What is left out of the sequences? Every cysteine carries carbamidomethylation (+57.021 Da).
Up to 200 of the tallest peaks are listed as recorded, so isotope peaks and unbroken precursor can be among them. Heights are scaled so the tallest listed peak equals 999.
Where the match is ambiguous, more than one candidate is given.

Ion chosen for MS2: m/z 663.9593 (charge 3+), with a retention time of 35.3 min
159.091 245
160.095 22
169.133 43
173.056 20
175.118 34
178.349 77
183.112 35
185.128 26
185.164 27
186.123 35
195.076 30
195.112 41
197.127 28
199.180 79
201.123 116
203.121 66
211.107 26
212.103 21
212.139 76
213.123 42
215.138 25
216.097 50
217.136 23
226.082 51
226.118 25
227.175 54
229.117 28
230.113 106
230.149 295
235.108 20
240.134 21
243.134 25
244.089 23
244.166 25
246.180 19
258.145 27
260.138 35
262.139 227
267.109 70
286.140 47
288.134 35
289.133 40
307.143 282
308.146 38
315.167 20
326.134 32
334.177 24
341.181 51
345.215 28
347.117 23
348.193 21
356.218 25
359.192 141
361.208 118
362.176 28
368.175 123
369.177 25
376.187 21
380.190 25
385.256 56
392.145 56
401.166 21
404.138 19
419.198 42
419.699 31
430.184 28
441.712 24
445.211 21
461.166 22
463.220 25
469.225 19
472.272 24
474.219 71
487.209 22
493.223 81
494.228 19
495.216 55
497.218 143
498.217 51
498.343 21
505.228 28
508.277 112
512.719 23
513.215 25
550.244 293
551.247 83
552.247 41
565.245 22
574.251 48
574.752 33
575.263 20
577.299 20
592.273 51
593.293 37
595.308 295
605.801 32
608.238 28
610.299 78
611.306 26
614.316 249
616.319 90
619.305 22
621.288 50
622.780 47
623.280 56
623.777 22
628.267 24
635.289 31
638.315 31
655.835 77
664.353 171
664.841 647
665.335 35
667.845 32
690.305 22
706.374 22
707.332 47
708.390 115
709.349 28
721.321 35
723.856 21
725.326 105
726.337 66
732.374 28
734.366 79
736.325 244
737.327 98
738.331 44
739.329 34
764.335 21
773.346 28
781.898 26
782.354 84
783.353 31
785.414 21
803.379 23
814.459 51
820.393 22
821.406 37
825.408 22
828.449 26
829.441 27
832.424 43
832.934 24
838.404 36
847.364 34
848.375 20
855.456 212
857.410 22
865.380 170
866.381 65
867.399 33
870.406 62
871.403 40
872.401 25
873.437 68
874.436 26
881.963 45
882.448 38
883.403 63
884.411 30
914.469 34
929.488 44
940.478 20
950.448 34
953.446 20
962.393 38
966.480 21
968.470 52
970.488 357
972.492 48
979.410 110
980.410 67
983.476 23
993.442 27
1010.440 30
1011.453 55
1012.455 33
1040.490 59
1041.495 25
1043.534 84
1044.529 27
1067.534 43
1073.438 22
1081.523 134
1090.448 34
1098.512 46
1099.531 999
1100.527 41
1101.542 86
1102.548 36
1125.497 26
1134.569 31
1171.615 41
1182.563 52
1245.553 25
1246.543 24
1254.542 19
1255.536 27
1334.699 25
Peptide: MVHELDGTQNEWGWCK, probability 0.99
PTMs: only the fixed ones
Error: +2.6 ppm
Share of listed intensity explained: 26%
Cleavages seen: 12 of 15
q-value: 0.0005
Neutral mass: 1988.856 Da
Peptide ends: one end was not made by the enzyme
Stretches of unproven order: M1-H3, C15-K16
Fragment matches: 307.14 -> y2, 493.22 -> y3, 550.24 -> y4, 736.33 -> y5, 979.41 -> y7, 368.18 -> b3, 497.22 -> b4, 610.30 -> b5, 725.33 -> b6, 782.35 -> b7, 883.40 -> b8, 1011.45 -> b9, 1125.50 -> b10, 1254.54 -> b11, 289.13 -> y2-H2O, 267.11 -> y4-NH3^2, 847.36 -> y6-H2O, 962.39 -> y7-NH3, 1090.45 -> y8-NH3, 764.34 -> b7-H2O, 993.44 -> b9-H2O, 203.12 -> a2, 469.23 -> a4, 286.14 -> int(LDG), 380.19 -> int(HEL), 404.14 -> int(GWC), 495.22 -> int(HELD), 159.09 -> Imm-W, 160.10 -> Imm-W M+1, 308.15 -> y2 M+1, 369.18 -> b3 M+1, 494.23 -> y3 M+1, 498.22 -> b4 M+1, 551.25 -> y4 M+1, 552.25 -> y4 M+2, 611.31 -> b5 M+1, 726.34 -> b6 M+1, 737.33 -> y5 M+1, 738.33 -> y5 M+2, 739.33 -> y5 M+3, 783.35 -> b7 M+1, 848.38 -> y6-H2O M+1, 884.41 -> b8 M+1, 980.41 -> y7 M+1, 1012.46 -> b9 M+1, 1255.54 -> b11 M+1

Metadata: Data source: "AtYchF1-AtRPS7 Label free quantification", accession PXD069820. This sample is of Arabidopsis thaliana origin. Conditions of this sample: material: whole seedlings; time: 11 days old. The proteins had been digested by trypsin. Instrument = Orbitrap Fusion Lumos; fragmentation = HCD.